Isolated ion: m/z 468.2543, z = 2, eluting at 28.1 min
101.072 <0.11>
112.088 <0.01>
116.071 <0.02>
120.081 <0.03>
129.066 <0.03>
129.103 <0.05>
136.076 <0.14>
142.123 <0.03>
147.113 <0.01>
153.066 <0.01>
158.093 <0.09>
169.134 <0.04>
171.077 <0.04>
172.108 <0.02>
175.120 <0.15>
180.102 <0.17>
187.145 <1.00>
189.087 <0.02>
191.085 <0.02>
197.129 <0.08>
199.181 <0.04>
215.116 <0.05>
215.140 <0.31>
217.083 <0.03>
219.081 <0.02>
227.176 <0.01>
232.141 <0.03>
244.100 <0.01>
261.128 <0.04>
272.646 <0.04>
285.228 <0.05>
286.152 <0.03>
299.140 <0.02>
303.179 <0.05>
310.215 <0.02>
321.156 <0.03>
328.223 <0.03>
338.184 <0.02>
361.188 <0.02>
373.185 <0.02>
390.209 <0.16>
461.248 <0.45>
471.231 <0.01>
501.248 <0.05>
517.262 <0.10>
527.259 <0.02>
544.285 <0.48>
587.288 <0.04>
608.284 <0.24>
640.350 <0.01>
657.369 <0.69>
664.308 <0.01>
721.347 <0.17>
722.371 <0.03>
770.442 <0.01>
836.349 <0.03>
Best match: TLLM(ox)ASAGR
Est. probability: 0.99
Modifications: oxidation on M4
Molecular formula: C38H70N12O13S
Calculated monoisotopic mass: 934.4906 Da
Mass error: +3.7 ppm
Bond coverage: 7 of 8
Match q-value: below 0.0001
Protein match: RNA-binding protein KhpA (khpA, A0AA87NLF9)
Position in protein: 58-66
Stretches of unproven order: T1-L2
Fragment ions: 175.120 (y(1)), 232.141 (y(2)), 303.179 (y(3)), 390.209 (y(4)), 461.248 (y(5)), 608.284 (y(6)), 361.188 (y(7)^2), 215.140 (b(2)), 328.223 (b(3)), 158.093 (y(1)-NH3), 215.116 (y(2)-NH3), 286.152 (y(3)-NH3), 373.185 (y(4)-NH3), 544.285 (y(6)-CH4SO), 657.369 (y(7)-CH4SO), 197.129 (b(2)-H2O), 310.215 (b(3)-H2O), 187.145 (a(2)), 101.072 (internal-AG-CO), 129.066 (internal-AG), 191.085 (internal-M(ox)A-CO), 199.181 (internal-LL-CO), 219.081 (internal-M(ox)A), 227.176 (internal-LL), 261.128 (internal-LM(ox)), 112.088 (imm. R-NH3)

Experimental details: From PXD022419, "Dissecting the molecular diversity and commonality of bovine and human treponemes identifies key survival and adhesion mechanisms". The digest was prepared with trypsin. Run on Q Exactive.